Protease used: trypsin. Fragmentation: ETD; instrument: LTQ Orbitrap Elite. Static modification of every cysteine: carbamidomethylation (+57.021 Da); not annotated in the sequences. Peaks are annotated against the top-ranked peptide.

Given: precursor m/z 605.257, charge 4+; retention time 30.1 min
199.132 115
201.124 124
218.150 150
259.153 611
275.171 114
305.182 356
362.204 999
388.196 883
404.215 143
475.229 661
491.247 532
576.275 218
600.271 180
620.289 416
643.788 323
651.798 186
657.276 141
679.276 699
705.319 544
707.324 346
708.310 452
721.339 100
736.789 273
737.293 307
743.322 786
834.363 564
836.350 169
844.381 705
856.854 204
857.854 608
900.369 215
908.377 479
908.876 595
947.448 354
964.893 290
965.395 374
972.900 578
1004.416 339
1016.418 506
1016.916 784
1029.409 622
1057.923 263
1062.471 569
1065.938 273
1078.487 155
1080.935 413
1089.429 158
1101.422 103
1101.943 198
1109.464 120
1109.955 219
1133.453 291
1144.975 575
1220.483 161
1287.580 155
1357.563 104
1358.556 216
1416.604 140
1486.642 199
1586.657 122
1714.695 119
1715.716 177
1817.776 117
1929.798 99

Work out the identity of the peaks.
275.171 -> y2+ +QK, 404.215 -> y3+ +E, 721.339 -> y6+ +TES, 1078.487 -> y9+ +DLE, 259.153 -> z2+ +QK, 388.196 -> z3+ +E, 475.229 -> z4+ +S, 705.319 -> z6+ +TE, 834.363 -> z7+ +E, 947.448 -> z8+ +L, 1062.471 -> z9+ +D, 600.271 -> z10++ +H, 643.788 -> z11++ +S, 708.310 -> z12++ +E, 856.854 -> z14++ +HC, 900.369 -> z15++ +S, 964.893 -> z16++ +E, 1029.409 -> z17++ +E, 1057.923 -> z18++ +G, 218.150 -> c2+ +TV, 305.182 -> c3+ +S, 362.204 -> c4+ +G, 491.247 -> c5+ +E, 620.289 -> c6+ +E, 707.324 -> c7+ +S, 844.381 -> c8+ +H, 1004.416 -> c9+ +C, 1133.453 -> c10+ +E, 1220.483 -> c11+ +S, 679.276 -> c12++ +H, 736.789 -> c13++ +D, 1714.695 -> c15+ +LE, 857.854 -> c15++, 908.377 -> c16++ +T, 972.900 -> c17++ +E, 1016.418 -> c18++ +S, 1080.935 -> c19++ +E, 1144.975 -> c20++ +Q, 1287.580 -> z11+H+, 737.293 -> c13++ isotope, 908.876 -> c16++ isotope, 965.395 -> z16++ isotope, 1016.916 -> c18++ isotope

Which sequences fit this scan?
TVSGEESHCESHDLETESEQK
Confidence in the match: secure, 99%

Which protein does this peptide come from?
Ankyrin-2 (Ank2, Q8C8R3), residues 2937 to 2957.

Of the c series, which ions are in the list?
c2, c3, c4, c5, c6, c7, c8, c9, c10, c11, c12, c13, c15, c16, c17, c18, c19 and c20.

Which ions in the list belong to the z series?
z2, z3, z4, z6, z7, z8, z9, z10, z11, z12, z14, z15, z16, z17 and z18.

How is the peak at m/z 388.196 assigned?
The peak at m/z 388.196 is z3+: the last 3 residues (EQK), charge 1+.